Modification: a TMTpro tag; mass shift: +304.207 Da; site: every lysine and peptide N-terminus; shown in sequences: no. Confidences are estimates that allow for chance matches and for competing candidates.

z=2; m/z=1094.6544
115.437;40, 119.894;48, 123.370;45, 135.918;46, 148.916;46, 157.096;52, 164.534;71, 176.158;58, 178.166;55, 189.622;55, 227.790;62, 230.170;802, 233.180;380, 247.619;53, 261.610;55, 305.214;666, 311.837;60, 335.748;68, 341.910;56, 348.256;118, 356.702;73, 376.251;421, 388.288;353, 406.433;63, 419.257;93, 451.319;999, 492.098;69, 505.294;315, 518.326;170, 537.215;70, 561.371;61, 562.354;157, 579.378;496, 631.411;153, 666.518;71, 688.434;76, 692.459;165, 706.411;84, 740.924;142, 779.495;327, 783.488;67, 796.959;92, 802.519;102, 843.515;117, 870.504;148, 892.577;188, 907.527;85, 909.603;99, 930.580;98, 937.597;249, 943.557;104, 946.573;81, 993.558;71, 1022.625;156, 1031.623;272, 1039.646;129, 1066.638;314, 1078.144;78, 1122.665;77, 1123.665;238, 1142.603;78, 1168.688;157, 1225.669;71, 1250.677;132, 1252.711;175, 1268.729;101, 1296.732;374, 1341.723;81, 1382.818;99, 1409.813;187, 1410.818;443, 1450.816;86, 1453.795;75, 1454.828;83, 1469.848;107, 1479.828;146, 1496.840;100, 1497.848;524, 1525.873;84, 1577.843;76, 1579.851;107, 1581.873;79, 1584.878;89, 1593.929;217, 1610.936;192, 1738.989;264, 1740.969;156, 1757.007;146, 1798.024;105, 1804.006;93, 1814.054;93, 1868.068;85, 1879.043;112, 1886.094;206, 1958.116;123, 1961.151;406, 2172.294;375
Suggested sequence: AEKETELSLQK
Estimated confidence: 0.99
Calculated mass: 2187.2932 Da | Precursor error: +0.5 ppm | Bonds covered: 9 of 10 | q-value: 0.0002 | Precursor neutral mass: 2187.294 Da | Stretches of unproven order: T5-E6
Explained peaks: y1+ (451.319) | intact tag (305.214) | y2+ (579.378) | b1+ (376.251) | b6+ (1296.732) | y4+ (779.495) | b2+ (505.294) | b4+ (1066.638) | b3+ (937.597) | y5+ (892.577) | b7+ (1409.813) | y3+ (692.459) | y2-NH3+ (562.354) | b8-NH3+ (1479.828) | a1+ (348.256) | a6+ (1268.729) | b8+ (1496.840) | a3+ (909.603) | b9-NH3++ (796.959) | y7+ (1122.665) | y2-H2O+ (561.371)

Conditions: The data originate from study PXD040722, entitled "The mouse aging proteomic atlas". Source organism: Mus musculus. Sample conditions: strain: C57BL/6J; genotype: wild type; mixed in run: ages 6, 15, 24 and 30 months. enzyme=trypsin. MS instrument: Orbitrap Fusion Lumos.